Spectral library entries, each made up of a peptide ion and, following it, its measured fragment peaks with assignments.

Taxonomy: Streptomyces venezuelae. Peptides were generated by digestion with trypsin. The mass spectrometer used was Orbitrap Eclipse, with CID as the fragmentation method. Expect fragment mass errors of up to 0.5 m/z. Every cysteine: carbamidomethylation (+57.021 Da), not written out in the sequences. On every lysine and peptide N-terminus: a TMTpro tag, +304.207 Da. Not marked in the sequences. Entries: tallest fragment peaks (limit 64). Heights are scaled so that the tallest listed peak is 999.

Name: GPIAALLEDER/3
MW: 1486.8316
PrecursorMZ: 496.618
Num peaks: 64
175.15 19
219.09 20
284.09 19
304.16 33 y(2)
322.30 91 y(5)-H2O^2 or b(4)^2
331.16 32 y(5)^2
348.28 21
357.10 30
357.79 321 b(5)^2
366.77 16
383.07 20
387.78 104 y(6)^2
396.45 16
413.63 56
414.34 839 b(6)^2
419.24 157 y(3)
423.27 86 y(7)^2
430.09 22
431.53 34
432.43 18
437.48 52
445.56 29
446.28 32
451.43 92
458.95 50 y(8)^2
461.12 20
463.91 27
468.07 24
470.84 999 b(7)^2
471.98 33
472.96 25
474.11 23
474.87 21
477.31 18
478.29 37
479.34 29
482.52 54
484.61 20
487.61 176
488.41 29
490.60 18
515.39 32 y(9)^2
519.60 18
530.25 36 y(4)-H2O
535.49 218 b(8)^2
548.30 519 y(4)
549.35 80 y(4)+i
572.30 28
573.39 18
592.78 22
611.53 18
622.41 20
643.40 135 b(4)
644.44 27 b(4)+i
657.56 45 b(10)^2
660.62 17
661.37 441 y(5)
662.34 45 y(5)+i
678.44 28
714.45 166 b(5)
774.51 98 y(6)
826.44 18
827.56 61 b(6)
879.69 20
ID confidence: near certain

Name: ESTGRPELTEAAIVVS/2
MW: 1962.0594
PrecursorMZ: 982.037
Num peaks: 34
434.38 13 b(1)
702.97 41 b(10)^2
738.45 41 b(11)^2
760.00 10
773.96 272 b(12)^2
816.65 14
821.52 11
829.88 16
830.49 695 b(13)^2
831.46 22
835.57 19 b(5)
866.05 31
871.05 18
880.07 999 b(14)^2
880.89 31
915.60 23 b(6)-NH3
920.44 15
928.95 13
929.61 675 b(15)^2
930.63 37
960.24 12
964.11 16
973.18 22 prec-H2O^2
1404.83 13 b(10)
1475.84 13 b(11)
1529.94 30
1546.90 30 b(12)
1659.99 50 b(13)
1759.10 18 b(14)
1802.09 22
1803.08 36
1804.17 13
1806.95 21
1807.97 18
ID confidence: near certain